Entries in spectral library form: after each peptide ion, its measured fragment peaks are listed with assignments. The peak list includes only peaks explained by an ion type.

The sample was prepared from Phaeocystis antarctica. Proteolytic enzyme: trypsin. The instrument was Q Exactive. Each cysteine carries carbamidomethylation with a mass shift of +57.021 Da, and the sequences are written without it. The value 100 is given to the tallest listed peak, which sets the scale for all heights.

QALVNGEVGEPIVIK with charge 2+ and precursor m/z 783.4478
1) 129.102|53 = y1-H2O
2) 147.113|41 = y1
3) 172.108|28 = a2
4) 200.103|66 = b2
5) 260.197|27 = y2
6) 295.178|22 = b3-H2O
7) 296.161|37 = b3-NH3
8) 310.213|27 = int. PIV
9) 313.187|100 = b3
10) 359.265|26 = y3
11) 569.401|75 = y5
12) 774.436|21 = precursor-H2O++
13) 854.535|43 = y8
14) 979.489|24 = b10-H2O
15) 1040.604|36 = y10
16) 1154.645|70 = y11
17) 1253.714|28 = y12
Estimated probability: 99%

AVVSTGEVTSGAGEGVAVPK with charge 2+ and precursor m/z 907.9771
1) 129.102|28 = y1-H2O
2) 130.086|9 = y1-NH3
3) 143.118|26 = a2
4) 147.112|13 = y1
5) 171.112|46 = b2
6) 187.070|6 = int. GE
7) 187.108|8 = int. VS
8) 226.154|6 = y2-H2O
9) 244.165|100 = y2
10) 270.180|15 = b3
11) 286.140|7 = int. GEV
12) 339.203|11 = b4-H2O
13) 357.214|8 = b4
14) 375.150|11 = int. STGE
15) 414.270|12 = y4
16) 570.362|25 = y6
17) 644.321|12 = b7
18) 884.484|13 = y10
19) 971.511|34 = y11
20) 1072.569|57 = y12
21) 1171.635|13 = y13
22) 1357.684|26 = y15
Estimated probability: 99%

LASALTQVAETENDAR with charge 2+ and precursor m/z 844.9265
1) 157.133|13 = a2
2) 159.076|9 = int. AS
3) 175.119|21 = y1
4) 185.128|25 = b2
5) 197.128|4 = int. LT-H2O
6) 200.139|16 = int. QV-CO
7) 212.102|14 = int. TQ-H2O
8) 215.138|4 = int. LT
9) 228.134|4 = int. QV
10) 230.113|21 = int. TQ
11) 246.156|57 = y2
12) 254.150|28 = b3-H2O
13) 272.160|29 = b3
14) 311.172|3 = int. TQV-H2O
15) 315.203|13 = a4
16) 325.187|36 = b4-H2O
17) 329.180|4 = int. TQV
18) 343.198|27 = b4
19) 373.208|3 = int. SALT
20) 428.285|11 = a5
21) 456.283|4 = b5
22) 475.225|13 = y4
23) 539.317|9 = b6-H2O
24) 604.263|4 = y5
25) 667.377|4 = b7-H2O
26) 705.313|29 = y6
27) 834.363|25 = y7
28) 835.917|3 = precursor-H2O++
29) 888.361|4 = y8-NH3
30) 905.396|100 = y8
31) 987.445|5 = y9-NH3
32) 1004.464|68 = y9
33) 1115.504|13 = y10-NH3
34) 1132.527|42 = y10
35) 1216.548|5 = y11-NH3
36) 1233.566|74 = y11
37) 1346.662|25 = y12
38) 1504.724|4 = y14
Estimated probability: 99%

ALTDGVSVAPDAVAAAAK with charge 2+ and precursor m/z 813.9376
1) 129.103|58 = y1-H2O
2) 130.086|14 = y1-NH3
3) 147.113|31 = y1
4) 157.134|29 = a2
5) 185.129|55 = b2
6) 201.124|11 = y2-NH3
7) 214.119|28 = int. AAA
8) 272.124|11 = int. DGV
9) 274.103|32 = int. TDG
10) 284.124|17 = int. APD
11) 286.177|12 = b3
12) 360.224|11 = y4
13) 383.193|13 = b4-H2O
14) 431.262|30 = y5
15) 454.229|14 = int. PDAVA
16) 458.232|12 = b5
17) 525.266|13 = int. PDAVAA
18) 884.492|89 = y10
19) 983.547|31 = y11
20) 1070.579|100 = y12
Estimated probability: 99%